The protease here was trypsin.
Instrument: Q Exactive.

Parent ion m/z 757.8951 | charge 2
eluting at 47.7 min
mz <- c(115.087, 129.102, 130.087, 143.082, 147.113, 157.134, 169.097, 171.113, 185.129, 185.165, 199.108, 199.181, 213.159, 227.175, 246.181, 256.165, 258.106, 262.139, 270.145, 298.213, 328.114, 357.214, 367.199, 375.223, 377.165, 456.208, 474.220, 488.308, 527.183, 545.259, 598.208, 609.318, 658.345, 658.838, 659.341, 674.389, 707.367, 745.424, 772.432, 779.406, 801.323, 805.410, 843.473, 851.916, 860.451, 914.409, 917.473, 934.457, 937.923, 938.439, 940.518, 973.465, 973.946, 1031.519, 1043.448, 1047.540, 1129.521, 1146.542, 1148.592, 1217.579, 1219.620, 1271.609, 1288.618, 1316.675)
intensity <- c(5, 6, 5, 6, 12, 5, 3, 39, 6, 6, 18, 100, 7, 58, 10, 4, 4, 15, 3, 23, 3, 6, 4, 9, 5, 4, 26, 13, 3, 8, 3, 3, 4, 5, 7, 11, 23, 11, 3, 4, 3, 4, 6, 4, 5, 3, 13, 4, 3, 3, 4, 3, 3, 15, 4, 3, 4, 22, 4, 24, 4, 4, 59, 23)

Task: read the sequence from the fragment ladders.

With m/z 757.8951 and charge 2+, the precursor has a neutral mass of 1513.776 Da.

y-ion ladder, read starting at the C-terminus, from H2O plus a proton (19.018):
y1 147.113: +128.095 = K
y2 246.181: +99.068 = V
y3 375.223: +129.042 = E
y4 488.308: +113.085 = L/I
y5 674.389: +186.081 = W
y6 745.424: +71.035 = A
y7 860.451: +115.027 = D
y8 917.473: +57.022 = G
y9 1031.519: +114.046 = N
y10 1146.542: +115.023 = D
y11 1217.579: +71.037 = A
y12 1288.618: +71.039 = A
Step from the last y ion to MH+: 226.16 = a gap consistent with L/I + L/I

Reading the b ions from the N-terminus, with a proton (1.007) as the start:
b2 227.175: +226.168 = a gap consistent with L/I + L/I
b3 298.213: +71.038 = A

From these steps alone: {226.168}AADNGDAWLEVK. Mass does not tell L from I, so L stands for either.

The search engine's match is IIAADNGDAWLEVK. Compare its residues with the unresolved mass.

Gap 226.168 -> II (226.168)
Peptide mass: 1513.778 Da (calculated).

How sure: confident, 99%
Identified fragments:
115.09,int(AA-28)
129.10,y1-18
130.09,y1-17
143.08,int(AA)
147.11,y1
157.13,int(IA-28)
185.13,int(IA)
199.18,a2
227.18,b2
246.18,y2
256.17,int(IAA)
258.11,int(AAD)
298.21,b3
357.21,y3-18
375.22,y3
488.31,y4
674.39,y5
745.42,y6
860.45,y7
917.47,y8
1031.52,y9
1129.52,y10-17
1146.54,y10
1217.58,y11
1288.62,y12